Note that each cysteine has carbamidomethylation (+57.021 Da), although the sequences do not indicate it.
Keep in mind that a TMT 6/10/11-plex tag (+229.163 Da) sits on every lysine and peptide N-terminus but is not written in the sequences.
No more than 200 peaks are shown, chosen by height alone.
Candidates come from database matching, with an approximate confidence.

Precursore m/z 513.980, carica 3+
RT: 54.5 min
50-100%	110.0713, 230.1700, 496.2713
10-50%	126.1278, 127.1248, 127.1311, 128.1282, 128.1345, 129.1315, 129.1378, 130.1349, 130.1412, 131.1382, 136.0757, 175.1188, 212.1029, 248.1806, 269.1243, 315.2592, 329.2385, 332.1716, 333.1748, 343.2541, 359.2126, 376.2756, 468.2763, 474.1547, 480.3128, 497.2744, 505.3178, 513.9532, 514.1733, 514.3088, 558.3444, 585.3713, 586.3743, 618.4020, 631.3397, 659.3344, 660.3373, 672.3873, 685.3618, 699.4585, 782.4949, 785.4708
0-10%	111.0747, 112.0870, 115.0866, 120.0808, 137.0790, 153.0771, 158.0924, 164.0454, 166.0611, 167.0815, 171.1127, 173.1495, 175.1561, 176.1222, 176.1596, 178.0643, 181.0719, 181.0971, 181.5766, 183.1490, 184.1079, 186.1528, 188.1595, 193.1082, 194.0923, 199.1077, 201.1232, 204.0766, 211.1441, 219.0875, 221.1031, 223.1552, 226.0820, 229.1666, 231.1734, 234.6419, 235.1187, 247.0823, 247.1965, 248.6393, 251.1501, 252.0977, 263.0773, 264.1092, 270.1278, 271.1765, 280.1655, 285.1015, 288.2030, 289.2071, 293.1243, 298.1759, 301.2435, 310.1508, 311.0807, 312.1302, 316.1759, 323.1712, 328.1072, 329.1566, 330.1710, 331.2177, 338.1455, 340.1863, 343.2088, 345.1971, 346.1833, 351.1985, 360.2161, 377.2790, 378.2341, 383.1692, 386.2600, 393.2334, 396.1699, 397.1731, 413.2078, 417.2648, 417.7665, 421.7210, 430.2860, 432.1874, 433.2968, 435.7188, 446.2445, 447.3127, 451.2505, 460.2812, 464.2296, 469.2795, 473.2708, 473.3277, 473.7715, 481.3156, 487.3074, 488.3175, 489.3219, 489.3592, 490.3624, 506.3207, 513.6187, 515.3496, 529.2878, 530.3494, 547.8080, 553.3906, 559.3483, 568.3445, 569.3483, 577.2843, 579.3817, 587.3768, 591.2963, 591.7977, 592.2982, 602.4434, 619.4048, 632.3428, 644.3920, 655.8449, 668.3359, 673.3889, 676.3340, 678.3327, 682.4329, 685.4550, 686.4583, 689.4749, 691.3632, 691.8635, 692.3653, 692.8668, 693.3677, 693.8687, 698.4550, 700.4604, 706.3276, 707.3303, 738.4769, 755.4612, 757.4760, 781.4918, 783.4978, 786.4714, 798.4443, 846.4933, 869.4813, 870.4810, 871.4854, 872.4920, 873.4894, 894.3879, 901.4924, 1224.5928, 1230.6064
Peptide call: VTQNIHIEK (0.99)
PTMs: only the fixed ones
Calculated monoisotopic mass: 1538.9186 Da
Matched intensity: 39%
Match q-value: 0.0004
Protein match: Rho guanine nucleotide exchange factor TIAM1 (Tiam1, Q60610)
Protein's organism: Mus musculus
Neutral mass: 1538.918 Da
Residues whose order the peaks leave open: none
Explained peaks:
mz,ion
110.07,imm H
111.07,imm H iso1
126.13,reporter ion
127.12,reporter ion
127.13,reporter ion
128.13,reporter ion
128.13,reporter ion
129.13,reporter ion
129.14,reporter ion
130.13,reporter ion
130.14,reporter ion
131.14,reporter ion
230.17,tag ion
231.17,tag ion iso1
301.24,a1
329.24,b1
376.28,y1
377.28,y1 iso1
378.23,y4^2+
430.29,b2
487.31,y2-H2O
505.32,y2
506.32,y2 iso1
530.35,a3
558.34,b3
559.35,b3 iso1
618.40,y3
619.40,y3 iso1
644.39,a4
672.39,b4
673.39,b4 iso1
755.46,y4
757.48,a5
785.47,b5
786.47,b5 iso1

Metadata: The sample derives from Mus musculus. Peptides were produced with trypsin as the protease. Mass spectrometer: Orbitrap Eclipse. Fragmentation method: HCD.